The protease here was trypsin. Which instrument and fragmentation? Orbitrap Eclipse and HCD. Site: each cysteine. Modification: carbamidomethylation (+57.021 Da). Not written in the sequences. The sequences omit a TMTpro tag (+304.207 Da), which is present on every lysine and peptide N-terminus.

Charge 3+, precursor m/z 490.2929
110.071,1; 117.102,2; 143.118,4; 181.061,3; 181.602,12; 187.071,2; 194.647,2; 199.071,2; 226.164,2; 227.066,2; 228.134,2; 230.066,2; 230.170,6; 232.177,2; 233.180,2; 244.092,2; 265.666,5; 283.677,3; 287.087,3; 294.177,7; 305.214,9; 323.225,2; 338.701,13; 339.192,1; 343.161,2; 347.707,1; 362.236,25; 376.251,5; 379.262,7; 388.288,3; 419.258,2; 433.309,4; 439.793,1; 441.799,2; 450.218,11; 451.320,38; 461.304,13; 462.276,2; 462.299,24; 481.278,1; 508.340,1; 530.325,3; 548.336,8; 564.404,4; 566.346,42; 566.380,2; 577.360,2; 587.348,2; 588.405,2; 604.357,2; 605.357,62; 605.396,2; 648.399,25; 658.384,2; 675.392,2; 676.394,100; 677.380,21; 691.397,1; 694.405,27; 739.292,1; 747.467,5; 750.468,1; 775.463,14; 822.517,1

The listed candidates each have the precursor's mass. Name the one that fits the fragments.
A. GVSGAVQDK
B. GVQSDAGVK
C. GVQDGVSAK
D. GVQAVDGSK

Pick A, GVSGAVQDK. Ion matches (b and y): 12 for A, 5 for B, 4 for C and 4 for D.

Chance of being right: 99%
Peak identities: 226.164 y1++, 228.134 VQ internal, 244.092 QD internal, 283.677 y2++, 305.214 tag ion, 338.701 y3-H2O++, 339.192 y3-NH3++, 343.161 VQD internal, 347.707 y3++, 362.236 b1, 433.309 a2, 451.320 y1, 461.304 b2, 530.325 b3-H2O, 548.336 b3, 566.346 y2, 577.360 a4, 587.348 b4-H2O, 605.357 b4, 648.399 a5, 658.384 b5-H2O, 676.394 b5, 677.380 y3-NH3, 694.405 y3, 747.467 a6, 775.463 b6